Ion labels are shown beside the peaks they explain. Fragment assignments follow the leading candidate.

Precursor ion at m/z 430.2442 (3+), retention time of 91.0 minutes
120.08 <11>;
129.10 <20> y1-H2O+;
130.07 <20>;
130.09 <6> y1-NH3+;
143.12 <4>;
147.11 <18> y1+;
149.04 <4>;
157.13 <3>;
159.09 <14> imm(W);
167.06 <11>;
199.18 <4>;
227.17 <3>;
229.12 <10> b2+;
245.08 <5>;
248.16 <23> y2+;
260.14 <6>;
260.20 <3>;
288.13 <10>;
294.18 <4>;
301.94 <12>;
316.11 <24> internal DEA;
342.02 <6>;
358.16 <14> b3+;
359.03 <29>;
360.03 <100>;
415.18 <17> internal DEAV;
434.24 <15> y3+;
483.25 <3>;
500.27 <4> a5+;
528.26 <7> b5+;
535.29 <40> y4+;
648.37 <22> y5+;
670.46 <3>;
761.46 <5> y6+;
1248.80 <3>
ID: IDEAVLITWTK
How sure: confident
Chemical formula: C60H97N13O18
Theoretical neutral mass: 1287.7075 Da
Error: +2.6 ppm
Cleavages seen: 8 of 10
Protein: Hexokinase-1 (Hk1, P17710)
Residues: 219-229
Neutral mass: 1287.711 Da
Stretches of unproven order: I1-D2, A4-V5

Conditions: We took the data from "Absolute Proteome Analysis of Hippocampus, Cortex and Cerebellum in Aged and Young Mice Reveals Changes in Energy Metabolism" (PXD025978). The sample was prepared from Mus musculus. Recorded for this sample: strain: C57BL/10J; extract: SDS lysate, MED FASP LysC and trypsin digest. The proteins had been digested by trypsin. Instrument: Q Exactive HF; fragmentation: HCD.